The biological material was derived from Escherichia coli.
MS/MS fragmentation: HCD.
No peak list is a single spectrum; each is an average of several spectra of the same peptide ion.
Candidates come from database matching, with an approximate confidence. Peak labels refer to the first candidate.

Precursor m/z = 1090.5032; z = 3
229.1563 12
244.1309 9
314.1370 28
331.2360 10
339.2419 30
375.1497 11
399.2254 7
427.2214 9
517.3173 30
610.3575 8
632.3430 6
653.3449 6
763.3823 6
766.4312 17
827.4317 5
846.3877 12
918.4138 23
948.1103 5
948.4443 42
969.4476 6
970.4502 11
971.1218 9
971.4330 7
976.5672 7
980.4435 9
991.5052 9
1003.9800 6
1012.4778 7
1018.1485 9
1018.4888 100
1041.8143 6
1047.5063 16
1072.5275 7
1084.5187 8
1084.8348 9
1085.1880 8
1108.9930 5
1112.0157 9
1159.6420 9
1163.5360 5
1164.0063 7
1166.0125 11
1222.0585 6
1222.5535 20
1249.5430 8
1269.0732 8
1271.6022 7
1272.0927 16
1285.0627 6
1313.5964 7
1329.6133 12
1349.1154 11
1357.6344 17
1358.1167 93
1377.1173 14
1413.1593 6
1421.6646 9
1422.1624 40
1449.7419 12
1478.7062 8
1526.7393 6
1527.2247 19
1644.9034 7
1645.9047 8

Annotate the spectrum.
331.2360 = y3+ +LAK, 517.3173 = y4+ +W, 632.3430 = y5+ +D, 763.3823 = y6+ +M, 1047.5063 = y8+ +HF, 969.4476 = y15++, 1166.0125 = y18++ +N[+0.9840]YD, 1222.5535 = y19++ +L, 1272.0927 = y20++ +V, 1329.6133 = y21++ +D, 1358.1167 = y22++ +G, 1422.1624 = y23++ +K, 1478.7062 = y24++ +I, 1527.2247 = y25++ +P, 1018.4888 = y25+++, 314.1370 = b3+ +SEP, 427.2214 = b4+ +I, 846.3877 = b15++, 1112.0157 = b19++, 1377.1173 = b23++, 1349.1154 = y22-H2O++, 1413.1593 = y23-H2O++, 980.4435 = b17-NH3++, 399.2254 = a4+, 1084.5187 = prec-H2O+++, 1084.8348 = prec-NH3+++, 339.2419 = PIK internal, 610.3575 = PIKGDV internal

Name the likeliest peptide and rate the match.
  SEPIKGDVLN[+0.9840]YDEVMERMDHFMDWLAK, probability 0.99